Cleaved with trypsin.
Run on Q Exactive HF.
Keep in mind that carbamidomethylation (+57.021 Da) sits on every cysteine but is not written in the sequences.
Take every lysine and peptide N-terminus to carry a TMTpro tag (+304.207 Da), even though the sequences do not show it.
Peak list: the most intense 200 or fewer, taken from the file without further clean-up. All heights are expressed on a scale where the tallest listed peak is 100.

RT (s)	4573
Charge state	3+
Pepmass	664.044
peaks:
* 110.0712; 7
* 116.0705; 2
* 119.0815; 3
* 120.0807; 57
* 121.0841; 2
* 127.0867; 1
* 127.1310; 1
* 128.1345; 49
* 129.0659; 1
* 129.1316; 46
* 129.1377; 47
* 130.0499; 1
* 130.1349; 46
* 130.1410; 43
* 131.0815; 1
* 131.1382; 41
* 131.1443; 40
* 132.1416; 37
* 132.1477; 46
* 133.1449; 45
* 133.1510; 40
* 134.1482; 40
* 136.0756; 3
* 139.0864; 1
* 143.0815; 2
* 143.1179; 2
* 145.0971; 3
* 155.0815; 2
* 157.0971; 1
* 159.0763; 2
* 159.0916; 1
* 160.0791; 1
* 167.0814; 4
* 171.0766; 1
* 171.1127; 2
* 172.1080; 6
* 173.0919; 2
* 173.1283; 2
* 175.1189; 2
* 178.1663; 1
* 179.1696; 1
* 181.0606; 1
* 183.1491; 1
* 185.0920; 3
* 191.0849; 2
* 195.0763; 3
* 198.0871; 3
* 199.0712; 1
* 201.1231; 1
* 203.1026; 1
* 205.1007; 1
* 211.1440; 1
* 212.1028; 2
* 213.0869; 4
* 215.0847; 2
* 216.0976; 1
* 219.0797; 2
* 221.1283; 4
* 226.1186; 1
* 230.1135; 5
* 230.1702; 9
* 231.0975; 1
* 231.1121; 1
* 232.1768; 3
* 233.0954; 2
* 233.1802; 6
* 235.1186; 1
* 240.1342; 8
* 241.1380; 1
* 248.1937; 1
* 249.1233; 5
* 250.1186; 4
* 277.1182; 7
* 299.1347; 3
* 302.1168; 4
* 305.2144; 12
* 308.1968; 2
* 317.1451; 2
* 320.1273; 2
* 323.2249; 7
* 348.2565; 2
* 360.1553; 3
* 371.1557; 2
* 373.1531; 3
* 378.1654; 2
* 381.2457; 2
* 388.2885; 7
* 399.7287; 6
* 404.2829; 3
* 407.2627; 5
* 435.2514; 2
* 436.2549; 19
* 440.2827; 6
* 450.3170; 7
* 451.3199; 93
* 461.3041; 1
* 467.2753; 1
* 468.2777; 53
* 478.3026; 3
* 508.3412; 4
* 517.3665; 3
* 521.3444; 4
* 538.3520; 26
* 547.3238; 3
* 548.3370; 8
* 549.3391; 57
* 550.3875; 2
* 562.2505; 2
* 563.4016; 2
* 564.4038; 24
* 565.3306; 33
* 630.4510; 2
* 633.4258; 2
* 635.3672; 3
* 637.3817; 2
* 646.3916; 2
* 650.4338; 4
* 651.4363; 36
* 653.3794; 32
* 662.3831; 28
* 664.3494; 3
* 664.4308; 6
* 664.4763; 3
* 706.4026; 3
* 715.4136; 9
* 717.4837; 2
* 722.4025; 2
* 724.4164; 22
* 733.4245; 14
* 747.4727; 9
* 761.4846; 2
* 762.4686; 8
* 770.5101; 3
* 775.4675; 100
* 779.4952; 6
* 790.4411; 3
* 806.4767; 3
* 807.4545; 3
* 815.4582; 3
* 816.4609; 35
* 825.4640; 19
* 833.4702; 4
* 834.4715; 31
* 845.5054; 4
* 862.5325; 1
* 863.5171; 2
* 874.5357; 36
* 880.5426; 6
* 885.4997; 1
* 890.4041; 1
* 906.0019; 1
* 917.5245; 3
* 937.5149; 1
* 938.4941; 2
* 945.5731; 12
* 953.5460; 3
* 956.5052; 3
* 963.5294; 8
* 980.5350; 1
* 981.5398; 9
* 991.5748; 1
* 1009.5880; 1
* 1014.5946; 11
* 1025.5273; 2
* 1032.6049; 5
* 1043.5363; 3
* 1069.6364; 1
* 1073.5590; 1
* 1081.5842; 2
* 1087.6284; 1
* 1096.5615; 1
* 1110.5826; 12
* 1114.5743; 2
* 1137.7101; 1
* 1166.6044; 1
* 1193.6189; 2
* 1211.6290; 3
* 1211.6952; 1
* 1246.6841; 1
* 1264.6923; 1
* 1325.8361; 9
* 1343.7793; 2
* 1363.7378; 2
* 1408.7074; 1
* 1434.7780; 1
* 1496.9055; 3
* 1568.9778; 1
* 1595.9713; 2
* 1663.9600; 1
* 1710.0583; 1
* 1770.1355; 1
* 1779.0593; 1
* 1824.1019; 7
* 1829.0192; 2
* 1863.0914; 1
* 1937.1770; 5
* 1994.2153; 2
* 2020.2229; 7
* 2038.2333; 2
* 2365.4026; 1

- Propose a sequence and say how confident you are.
  - MLPSTFETQSIK (confidence 99%)

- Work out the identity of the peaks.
  120.0807 [immonium F], 121.0841 [immonium F isotope], 127.1310 [reporter ion], 128.1345 [reporter ion], 129.1316 [reporter ion], 129.1377 [reporter ion], 130.1349 [reporter ion], 130.1410 [reporter ion], 131.1382 [reporter ion], 131.1443 [reporter ion], 132.1416 [reporter ion], 132.1477 [reporter ion], 133.1449 [reporter ion], 133.1510 [reporter ion], 134.1482 [reporter ion], 157.0971 [PS-CO internal], 167.0814 [PS-H2O internal], 173.1283 [SI-CO internal], 183.1491 [LP-CO internal], 185.0920 [PS internal], 198.0871 [QS-H2O internal], 201.1231 [SI internal], 203.1026 [ET-CO internal], 211.1440 [LP internal], 212.1028 [TQ-H2O internal], 213.0869 [ET-H2O internal], 216.0976 [QS internal], 221.1283 [TF-CO internal], 230.1135 [TQ internal], 231.0975 [ET internal], 231.1121 [TF-H2O internal], 249.1233 [TF internal], 277.1182 [FE internal], 299.1347 [TQS-H2O internal], 305.2144 [whole tag], 317.1451 [TQS internal], 360.1553 [TFE-H2O internal], 378.1654 [TFE internal], 381.2457 [y4-H2O 2+], 436.2549 [b1], 451.3199 [y1], 521.3444 [a2], 549.3391 [b2], 562.2505 [PSTFE internal], 564.4038 [y2], 633.4258 [y3-H2O], 646.3916 [b3], 651.4363 [y3], 715.4136 [b4-H2O], 733.4245 [b4], 761.4846 [y4-H2O], 762.4686 [y4-NH3], 779.4952 [y4], 806.4767 [a5], 816.4609 [b5-H2O], 834.4715 [b5], 862.5325 [y5-H2O], 863.5171 [y5-NH3], 880.5426 [y5], 953.5460 [a6], 963.5294 [b6-H2O], 981.5398 [b6], 991.5748 [y6-H2O], 1009.5880 [y6], 1110.5826 [b7], 1193.6189 [b8-H2O], 1211.6290 [b8], 1408.7074 [b10-H2O]

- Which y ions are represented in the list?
  y1, y2, y3, y4, y5 and y6.

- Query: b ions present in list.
  b1, b2, b3, b4, b5, b6, b7 and b8.